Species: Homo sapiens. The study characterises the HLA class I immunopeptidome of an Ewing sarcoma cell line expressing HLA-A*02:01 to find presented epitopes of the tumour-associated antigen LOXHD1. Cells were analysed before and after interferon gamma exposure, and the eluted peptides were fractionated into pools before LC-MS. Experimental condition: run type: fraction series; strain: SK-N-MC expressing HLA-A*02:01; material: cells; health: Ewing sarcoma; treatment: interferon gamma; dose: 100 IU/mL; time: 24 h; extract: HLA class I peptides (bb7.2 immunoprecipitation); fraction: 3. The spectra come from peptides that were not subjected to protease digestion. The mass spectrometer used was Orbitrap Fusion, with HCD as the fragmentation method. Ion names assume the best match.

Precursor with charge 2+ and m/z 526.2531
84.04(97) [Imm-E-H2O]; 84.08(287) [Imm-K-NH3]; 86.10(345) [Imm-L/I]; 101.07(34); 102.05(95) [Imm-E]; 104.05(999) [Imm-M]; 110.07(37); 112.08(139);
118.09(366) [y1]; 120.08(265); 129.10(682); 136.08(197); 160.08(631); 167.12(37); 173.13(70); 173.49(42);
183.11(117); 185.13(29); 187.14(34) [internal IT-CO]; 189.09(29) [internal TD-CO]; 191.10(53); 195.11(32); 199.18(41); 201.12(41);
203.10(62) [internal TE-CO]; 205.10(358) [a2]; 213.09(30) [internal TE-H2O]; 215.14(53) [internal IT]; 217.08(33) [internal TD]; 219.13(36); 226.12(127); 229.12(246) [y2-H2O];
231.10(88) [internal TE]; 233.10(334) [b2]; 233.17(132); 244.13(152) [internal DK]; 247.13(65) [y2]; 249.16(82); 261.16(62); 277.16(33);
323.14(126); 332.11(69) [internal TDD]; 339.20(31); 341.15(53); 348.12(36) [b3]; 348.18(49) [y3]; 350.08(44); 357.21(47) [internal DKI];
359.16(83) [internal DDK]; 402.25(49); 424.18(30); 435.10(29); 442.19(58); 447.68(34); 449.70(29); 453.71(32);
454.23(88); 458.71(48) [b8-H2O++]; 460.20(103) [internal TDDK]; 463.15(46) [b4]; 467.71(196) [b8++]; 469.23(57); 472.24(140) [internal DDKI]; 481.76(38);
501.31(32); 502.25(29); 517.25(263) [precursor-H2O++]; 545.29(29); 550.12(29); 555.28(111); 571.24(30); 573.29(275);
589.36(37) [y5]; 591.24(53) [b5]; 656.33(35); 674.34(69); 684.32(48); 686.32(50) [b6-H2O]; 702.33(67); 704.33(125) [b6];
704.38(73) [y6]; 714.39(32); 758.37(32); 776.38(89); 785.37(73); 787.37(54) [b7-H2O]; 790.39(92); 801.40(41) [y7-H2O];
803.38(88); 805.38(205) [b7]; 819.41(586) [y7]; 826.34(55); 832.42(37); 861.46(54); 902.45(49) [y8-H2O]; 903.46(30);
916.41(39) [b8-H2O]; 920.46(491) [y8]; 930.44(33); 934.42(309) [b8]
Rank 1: MTDDKITEV
Reliability: 0.99
Monoisotopic mass: 1050.4903 Da | Matched intensity: 58% | Bonds covered: 8 of 8 | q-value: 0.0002 | Observed mass: 1050.492 Da